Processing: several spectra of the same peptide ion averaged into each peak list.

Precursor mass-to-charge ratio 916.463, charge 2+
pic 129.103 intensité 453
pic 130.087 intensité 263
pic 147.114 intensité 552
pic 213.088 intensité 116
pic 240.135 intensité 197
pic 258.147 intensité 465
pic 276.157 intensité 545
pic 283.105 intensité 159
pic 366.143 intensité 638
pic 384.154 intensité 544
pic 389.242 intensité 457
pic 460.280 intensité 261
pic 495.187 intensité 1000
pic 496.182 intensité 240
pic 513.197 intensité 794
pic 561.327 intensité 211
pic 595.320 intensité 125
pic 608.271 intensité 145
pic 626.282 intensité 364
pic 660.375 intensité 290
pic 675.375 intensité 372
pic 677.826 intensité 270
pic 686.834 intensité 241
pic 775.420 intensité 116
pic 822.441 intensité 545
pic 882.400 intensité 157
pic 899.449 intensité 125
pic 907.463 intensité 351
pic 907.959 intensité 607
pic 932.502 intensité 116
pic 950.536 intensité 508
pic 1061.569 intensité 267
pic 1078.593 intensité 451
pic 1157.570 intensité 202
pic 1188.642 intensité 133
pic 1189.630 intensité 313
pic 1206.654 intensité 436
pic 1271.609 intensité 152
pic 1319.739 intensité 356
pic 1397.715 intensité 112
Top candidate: Q[-17.0265]GNTELQQKFNTALEK, confident
PTMs: cyclisation to pyroglutamate on Q1
Share of listed intensity explained: 95%
Cleavages seen: 13 of 15
Residues whose order the peaks leave open: Q1-N3
Marked peaks:
129.103 → y1-H2O
130.087 → y1-NH3
147.114 → y1
258.147 → y2-H2O
276.157 → y2
283.105 → b3
366.143 → b4-H2O
384.154 → b4
389.242 → y3
460.280 → y4
495.187 → b5-H2O
496.182 → b5-H2O+i
513.197 → b5
561.327 → y5
595.320 → y10-NH3(2+)
608.271 → b6-H2O
626.282 → b6
660.375 → y11(2+)
675.375 → y6
677.826 → b12-H2O(2+)
686.834 → b12(2+)
775.420 → y13(2+)
822.441 → y7
882.400 → b8
907.463 → p-H2O(2+)
907.959 → p-NH3(2+)
950.536 → y8
1061.569 → y9-NH3
1078.593 → y9
1157.570 → b10
1188.642 → y10-H2O
1189.630 → y10-NH3
1206.654 → y10
1271.609 → b11
1319.739 → y11

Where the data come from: The sample was obtained from Escherichia coli. Spectra were acquired by HCD fragmentation.